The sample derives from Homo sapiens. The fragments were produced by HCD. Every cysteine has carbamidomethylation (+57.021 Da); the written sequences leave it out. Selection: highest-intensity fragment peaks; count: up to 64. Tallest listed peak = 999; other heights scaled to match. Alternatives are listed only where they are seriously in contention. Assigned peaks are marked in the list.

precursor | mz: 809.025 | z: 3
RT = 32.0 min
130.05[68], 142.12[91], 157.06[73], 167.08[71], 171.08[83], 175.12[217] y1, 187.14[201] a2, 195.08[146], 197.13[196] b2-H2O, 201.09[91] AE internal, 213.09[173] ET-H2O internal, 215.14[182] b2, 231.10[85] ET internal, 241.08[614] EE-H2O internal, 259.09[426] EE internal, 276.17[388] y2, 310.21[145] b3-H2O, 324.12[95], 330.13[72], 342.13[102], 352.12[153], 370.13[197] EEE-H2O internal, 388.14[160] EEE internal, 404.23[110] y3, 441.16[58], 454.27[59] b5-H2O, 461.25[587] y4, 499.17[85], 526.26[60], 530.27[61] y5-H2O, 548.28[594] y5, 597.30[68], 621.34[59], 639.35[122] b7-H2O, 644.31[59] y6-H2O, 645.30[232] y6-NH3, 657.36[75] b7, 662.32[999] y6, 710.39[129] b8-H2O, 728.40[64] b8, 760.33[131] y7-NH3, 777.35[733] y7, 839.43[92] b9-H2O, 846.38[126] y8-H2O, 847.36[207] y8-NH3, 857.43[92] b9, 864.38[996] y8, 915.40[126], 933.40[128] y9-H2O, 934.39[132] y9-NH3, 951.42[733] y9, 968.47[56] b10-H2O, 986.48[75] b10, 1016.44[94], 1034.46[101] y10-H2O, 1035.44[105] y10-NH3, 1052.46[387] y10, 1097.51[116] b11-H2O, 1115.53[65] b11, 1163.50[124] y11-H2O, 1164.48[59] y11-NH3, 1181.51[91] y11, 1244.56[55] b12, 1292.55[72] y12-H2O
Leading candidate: LTLGSGQAEEEEETSSDNSGQTR
Match probability: 0.99
Calculated mass: 2424.0524 Da
Order taken from the database: L1-T2, L3-Q7